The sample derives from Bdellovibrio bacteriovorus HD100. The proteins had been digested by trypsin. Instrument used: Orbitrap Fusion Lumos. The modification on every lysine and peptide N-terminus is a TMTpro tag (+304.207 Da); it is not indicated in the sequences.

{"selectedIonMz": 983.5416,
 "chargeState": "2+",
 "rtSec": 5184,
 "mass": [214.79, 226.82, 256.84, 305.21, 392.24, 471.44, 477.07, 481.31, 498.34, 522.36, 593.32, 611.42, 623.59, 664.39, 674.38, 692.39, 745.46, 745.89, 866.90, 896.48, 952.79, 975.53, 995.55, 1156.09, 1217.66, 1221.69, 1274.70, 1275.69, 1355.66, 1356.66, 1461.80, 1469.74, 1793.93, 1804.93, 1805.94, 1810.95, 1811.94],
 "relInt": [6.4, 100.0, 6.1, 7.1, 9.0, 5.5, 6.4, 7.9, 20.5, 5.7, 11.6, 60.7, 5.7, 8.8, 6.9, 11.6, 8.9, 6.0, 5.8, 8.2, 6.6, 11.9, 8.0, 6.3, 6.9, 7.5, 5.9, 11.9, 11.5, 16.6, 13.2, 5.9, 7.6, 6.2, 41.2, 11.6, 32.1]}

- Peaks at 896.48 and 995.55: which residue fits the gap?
  Measured gap 99.07 versus residue mass 99.07: a match to valine (V).

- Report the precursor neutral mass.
  Using (m/z − 1.00728) × 2, the mass is 1965.069 Da.

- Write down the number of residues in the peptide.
  A total of 16 residues.

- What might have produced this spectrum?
  SNSVGFVGGMDIPLIR - high, 99%

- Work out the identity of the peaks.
  305.21: tag ion, 392.24: b1, 481.31: y4-NH3, 498.34: y4, 593.32: b3, 611.42: y5, 664.39: a4, 674.38: b4-H2O, 692.39: b4, 896.48: b6, 995.55: b7, 1217.66: y11, 1274.70: y12, 1355.66: b11, 1356.66: b11 isotope